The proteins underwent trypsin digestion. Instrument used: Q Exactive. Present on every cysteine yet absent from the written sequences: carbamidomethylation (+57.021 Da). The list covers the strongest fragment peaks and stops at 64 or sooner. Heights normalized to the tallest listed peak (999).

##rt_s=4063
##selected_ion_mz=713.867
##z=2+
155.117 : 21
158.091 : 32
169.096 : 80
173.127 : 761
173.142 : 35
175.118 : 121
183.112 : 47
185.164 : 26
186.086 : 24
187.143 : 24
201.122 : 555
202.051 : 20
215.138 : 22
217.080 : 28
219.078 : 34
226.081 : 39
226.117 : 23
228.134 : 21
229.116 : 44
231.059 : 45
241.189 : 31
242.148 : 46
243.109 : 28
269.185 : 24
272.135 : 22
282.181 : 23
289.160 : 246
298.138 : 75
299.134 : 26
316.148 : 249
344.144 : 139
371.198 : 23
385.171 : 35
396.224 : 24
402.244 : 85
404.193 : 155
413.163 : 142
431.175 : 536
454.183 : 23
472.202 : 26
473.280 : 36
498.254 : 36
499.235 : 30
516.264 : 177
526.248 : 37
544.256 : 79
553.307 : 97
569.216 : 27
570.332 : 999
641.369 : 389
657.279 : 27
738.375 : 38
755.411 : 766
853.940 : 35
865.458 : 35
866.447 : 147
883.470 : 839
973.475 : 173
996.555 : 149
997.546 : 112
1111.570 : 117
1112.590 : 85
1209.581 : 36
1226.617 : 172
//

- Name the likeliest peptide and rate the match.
  SLDDIQNAPAINR
Posterior probability: 99%

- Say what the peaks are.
  y1-NH3 at 158.091; internal AP at 169.096; a2 at 173.127; y1 at 175.118; b2-H2O at 183.112; internal NA at 186.086; b2 at 201.122; internal IN at 228.134; internal LD at 229.116; internal DD at 231.059; internal IQ at 242.148; internal QN at 243.109; y2-NH3 at 272.135; internal PAI at 282.181; y2 at 289.160; b3-H2O at 298.138; b3 at 316.148; internal LDD at 344.144; internal PAIN at 396.224; y3 at 402.244; b4-H2O at 413.163; b4 at 431.175; internal DDIQ at 472.202; y4 at 473.280; a5 at 516.264; b5-H2O at 526.248; b5 at 544.256; y5-NH3 at 553.307; y5 at 570.332; y6 at 641.369; y7 at 755.411; y8-NH3 at 866.447; y8 at 883.470; y9 at 996.555; y10 at 1111.570; y11-NH3 at 1209.581

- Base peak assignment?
  The signal at m/z 570.332 corresponds to y5, namely the last 5 residues (PAINR), charge 1+.

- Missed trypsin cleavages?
  Zero.